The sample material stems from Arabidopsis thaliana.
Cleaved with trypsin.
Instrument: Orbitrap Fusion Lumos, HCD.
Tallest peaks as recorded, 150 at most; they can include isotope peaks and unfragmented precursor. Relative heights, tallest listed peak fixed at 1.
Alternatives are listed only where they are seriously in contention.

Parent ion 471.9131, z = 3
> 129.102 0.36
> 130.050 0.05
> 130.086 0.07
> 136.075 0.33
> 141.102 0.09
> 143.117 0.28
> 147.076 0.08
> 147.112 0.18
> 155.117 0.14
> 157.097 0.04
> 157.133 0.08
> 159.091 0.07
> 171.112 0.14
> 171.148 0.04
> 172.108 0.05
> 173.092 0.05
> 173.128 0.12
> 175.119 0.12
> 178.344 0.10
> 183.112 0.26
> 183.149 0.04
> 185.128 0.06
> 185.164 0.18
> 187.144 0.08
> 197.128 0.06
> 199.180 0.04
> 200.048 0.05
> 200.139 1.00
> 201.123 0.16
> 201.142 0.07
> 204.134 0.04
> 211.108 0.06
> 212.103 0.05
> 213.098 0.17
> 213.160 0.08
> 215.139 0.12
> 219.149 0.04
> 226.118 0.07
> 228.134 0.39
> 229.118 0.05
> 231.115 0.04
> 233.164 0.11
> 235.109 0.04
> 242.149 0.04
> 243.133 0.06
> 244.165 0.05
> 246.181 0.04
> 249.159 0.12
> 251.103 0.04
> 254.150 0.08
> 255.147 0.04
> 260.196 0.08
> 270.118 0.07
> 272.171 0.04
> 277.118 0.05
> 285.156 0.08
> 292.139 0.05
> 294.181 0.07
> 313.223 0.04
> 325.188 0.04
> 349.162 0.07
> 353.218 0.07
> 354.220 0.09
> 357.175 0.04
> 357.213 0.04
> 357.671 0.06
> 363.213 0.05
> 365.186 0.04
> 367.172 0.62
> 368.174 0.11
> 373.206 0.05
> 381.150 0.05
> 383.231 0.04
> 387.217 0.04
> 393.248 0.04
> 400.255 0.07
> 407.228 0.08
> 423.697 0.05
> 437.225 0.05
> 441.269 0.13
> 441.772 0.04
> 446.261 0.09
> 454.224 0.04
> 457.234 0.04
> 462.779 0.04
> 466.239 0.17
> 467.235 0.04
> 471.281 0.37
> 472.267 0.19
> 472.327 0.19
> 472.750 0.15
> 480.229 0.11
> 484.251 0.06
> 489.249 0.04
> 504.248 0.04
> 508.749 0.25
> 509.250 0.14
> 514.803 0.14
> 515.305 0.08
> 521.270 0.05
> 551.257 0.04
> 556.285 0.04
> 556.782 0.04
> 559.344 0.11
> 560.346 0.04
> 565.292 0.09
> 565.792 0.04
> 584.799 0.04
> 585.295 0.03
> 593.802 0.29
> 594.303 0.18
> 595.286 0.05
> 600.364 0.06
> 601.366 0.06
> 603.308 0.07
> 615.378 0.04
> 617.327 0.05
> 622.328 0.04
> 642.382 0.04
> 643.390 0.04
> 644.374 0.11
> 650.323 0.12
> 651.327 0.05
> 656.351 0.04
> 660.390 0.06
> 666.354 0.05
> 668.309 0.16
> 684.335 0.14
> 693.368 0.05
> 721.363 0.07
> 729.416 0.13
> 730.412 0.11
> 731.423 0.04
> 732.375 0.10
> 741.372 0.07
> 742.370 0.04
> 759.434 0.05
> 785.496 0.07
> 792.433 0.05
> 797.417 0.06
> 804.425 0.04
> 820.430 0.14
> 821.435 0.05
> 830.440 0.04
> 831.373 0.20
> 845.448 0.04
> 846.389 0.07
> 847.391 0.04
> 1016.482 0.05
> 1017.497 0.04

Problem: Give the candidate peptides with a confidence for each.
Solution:
#1 NIGLGLDQHVPGHG [99%]

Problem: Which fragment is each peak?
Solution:
ion	m/z
a2	200.14
y4	367.17
b2	228.13
y12^2	593.80
y10^2	508.75
y12^2 isotope	594.30
y5	466.24
y2	213.10
y10^2 isotope	509.25
y9^2	480.23
y4 isotope	368.17
y11^2	565.29
b3	285.16
internal VPG	254.15
y4-H2O	349.16
a2 isotope	201.14
y8	846.39
y3	270.12
y6	603.31
b2-NH3	211.11
y7-NH3^2	357.67
y10	1016.48
b7-NH3	666.35
y8^2	423.70
internal DQH	381.15
internal PGH	292.14
y11^2 isotope	565.79
internal LDQ	357.18
y8 isotope	847.39
y12-H2O^2	584.80
y11-H2O^2	556.29
y11-H2O^2 isotope	556.78
y12-H2O^2 isotope	585.30